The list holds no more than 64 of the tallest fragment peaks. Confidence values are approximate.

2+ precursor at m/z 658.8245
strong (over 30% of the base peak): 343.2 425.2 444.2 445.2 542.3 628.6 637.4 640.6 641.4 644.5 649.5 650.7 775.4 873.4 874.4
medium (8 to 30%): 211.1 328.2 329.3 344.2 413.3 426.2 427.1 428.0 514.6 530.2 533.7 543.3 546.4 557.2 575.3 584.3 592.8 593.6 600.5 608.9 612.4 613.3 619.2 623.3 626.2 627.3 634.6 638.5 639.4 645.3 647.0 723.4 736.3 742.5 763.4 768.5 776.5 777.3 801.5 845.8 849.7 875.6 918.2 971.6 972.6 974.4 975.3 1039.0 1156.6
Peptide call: DTEPVLSMTPLN (0.99)
Theoretical neutral mass: 1315.6330 Da
Mass error: +1.1 ppm
Intensity explained: 49%
Bond coverage: 6 of 11
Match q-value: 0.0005
Precursor neutral mass: 1315.634 Da
Order not shown by the fragments: D1-E3, L6-S7, P10-N12
Interpreted peaks: 444.2 is y(4); 637.4 is b(6)-H2O; 343.2 is y(3); 873.4 is b(8); 425.2 is b(4)-H2O; 649.5 is precursor-H2O++; 874.4 is y(8); 445.2 is y(4) isotope; 775.4 is y(7); 542.3 is b(5); 638.5 is b(6)-H2O isotope; 575.3 is y(5); 974.4 is b(9); 742.5 is b(7); 971.6 is y(9); 972.6 is y(9) isotope; 543.3 is b(5) isotope; 776.5 is y(7) isotope

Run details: Source species: Ceratopteris richardii. Sample conditions: run type: fraction series; material: frond extract; extract: native extract, size exclusion chromatography. enzyme=trypsin. Measured on Orbitrap Fusion. Fragment m/z values are accurate only to about 0.5.